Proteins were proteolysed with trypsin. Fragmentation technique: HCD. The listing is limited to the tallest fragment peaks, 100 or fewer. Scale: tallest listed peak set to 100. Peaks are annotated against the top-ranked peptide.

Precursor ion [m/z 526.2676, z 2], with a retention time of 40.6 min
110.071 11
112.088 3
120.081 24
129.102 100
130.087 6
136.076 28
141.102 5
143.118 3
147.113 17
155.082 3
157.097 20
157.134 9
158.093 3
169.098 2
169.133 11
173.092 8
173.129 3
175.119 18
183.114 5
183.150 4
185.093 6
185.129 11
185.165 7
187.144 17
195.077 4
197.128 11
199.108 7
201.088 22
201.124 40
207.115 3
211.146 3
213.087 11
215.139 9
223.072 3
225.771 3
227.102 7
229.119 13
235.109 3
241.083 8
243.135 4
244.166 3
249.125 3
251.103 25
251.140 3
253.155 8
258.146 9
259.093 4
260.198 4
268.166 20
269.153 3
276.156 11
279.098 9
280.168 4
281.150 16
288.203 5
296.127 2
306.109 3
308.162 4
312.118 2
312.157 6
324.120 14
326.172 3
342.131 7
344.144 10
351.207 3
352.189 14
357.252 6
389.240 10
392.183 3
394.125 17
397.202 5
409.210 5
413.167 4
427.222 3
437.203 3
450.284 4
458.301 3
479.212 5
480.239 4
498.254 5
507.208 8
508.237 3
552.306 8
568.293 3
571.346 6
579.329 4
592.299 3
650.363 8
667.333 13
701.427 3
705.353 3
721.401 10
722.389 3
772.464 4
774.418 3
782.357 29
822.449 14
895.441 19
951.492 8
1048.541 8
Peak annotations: y1 = 147.113, y2 = 276.156, y3 = 389.240, y4 = 552.306, y5 = 667.333, y6 = 782.357, y7 = 895.441, b2 = 157.097, y1-17 = 130.087, y2-18 = 258.146, a2 = 129.102, int IDD = 344.144, int DYL = 392.183, int DDY = 394.125, int IDDY = 507.208, immonium Y = 136.076
Sequences that fit:
* GVIDDYLEK [0.99]
Formula: C47H74N10O17 | Error: -2.6 ppm | Intensity explained: 34% | Cleavages seen: 7 of 8 | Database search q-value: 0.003 | Termini: one end was not made by the enzyme | Residues whose order the peaks leave open: G1-V2